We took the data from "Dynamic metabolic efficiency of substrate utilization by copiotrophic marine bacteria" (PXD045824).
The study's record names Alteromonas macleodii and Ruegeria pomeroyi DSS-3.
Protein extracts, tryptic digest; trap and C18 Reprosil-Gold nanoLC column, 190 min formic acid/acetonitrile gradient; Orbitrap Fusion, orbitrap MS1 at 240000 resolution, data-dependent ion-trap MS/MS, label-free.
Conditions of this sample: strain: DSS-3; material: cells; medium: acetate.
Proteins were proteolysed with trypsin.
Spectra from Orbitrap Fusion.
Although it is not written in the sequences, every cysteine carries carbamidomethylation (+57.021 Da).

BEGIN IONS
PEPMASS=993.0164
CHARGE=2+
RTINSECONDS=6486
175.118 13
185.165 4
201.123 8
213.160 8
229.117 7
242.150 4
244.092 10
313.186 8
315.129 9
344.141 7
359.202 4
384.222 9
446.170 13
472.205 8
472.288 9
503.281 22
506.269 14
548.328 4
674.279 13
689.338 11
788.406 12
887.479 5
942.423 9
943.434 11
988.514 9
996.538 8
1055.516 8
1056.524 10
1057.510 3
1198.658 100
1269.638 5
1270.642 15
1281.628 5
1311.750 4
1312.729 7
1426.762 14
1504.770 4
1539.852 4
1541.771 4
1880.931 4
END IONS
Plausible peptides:
* MAQDLDIPITVVGCPTVR - almost certain
Modifications: only the fixed ones
Molecular formula: C85H145N23O27S2
Bond coverage: 10 of 17
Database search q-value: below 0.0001
Organism: Ruegeria pomeroyi
Order not shown by the fragments: M1-D4, P8-I9, G13-C14, P15-V17
Fragment annotation: [(175.12, "y1 +R"), (472.29, "y4 +PTV"), (689.34, "y6 +GC"), (788.41, "y7 +V"), (887.48, "y8 +V"), (988.51, "y9 +T"), (1198.66, "y11 +PI"), (1311.75, "y12 +I"), (1426.76, "y13 +D"), (1539.85, "y14 +L"), (446.17, "b4"), (674.28, "b6 +LD"), (201.12, "int(TV)"), (229.12, "int(DL)"), (244.09, "int(QD)"), (315.13, "int(AQD)"), (472.21, "int(QDLD)")]